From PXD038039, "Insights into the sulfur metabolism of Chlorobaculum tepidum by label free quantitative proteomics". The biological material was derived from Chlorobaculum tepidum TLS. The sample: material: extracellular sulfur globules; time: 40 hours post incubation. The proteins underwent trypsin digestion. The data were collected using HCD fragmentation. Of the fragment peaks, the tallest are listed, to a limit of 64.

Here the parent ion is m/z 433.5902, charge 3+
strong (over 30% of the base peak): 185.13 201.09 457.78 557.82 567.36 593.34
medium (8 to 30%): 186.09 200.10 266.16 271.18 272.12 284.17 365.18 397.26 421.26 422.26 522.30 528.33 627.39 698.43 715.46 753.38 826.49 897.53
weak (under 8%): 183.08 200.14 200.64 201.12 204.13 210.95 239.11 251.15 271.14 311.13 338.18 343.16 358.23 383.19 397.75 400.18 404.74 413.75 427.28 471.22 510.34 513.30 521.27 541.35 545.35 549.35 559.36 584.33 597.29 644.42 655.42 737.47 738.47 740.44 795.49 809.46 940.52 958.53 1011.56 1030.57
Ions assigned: 545.35 y4; 644.42 y5 +V; 715.46 y6 +A; 358.23 y6++; 422.26 y7++ +Q; 457.78 y8++ +A; 522.30 y9++ +E; 557.82 y10++ +A; 593.34 y11++ +A; 185.13 b2 +LA; 427.28 y3-NH3; 528.33 y4-NH3; 627.39 y5-NH3; 698.43 y6-NH3; 826.49 y7-NH3; 413.75 y7-NH3++; 897.53 y8-NH3; 513.30 y9-H2O++; 584.33 y11-H2O++; 183.08 internal-AE-H2O; 200.10 internal-AQ; 201.09 internal-AE; 201.12 internal-VT; 271.14 internal-AQA; 272.12 internal-AAE; 343.16 internal-AAEA; 400.18 internal-AEAQ
Best hit: LAAEAQAVTLRR
Probability: 0.99
Runners-up: nothing close
Matched intensity: 65% | Bond coverage: 8 of 11 | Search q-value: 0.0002 | Residues whose order the peaks leave open: T9-R12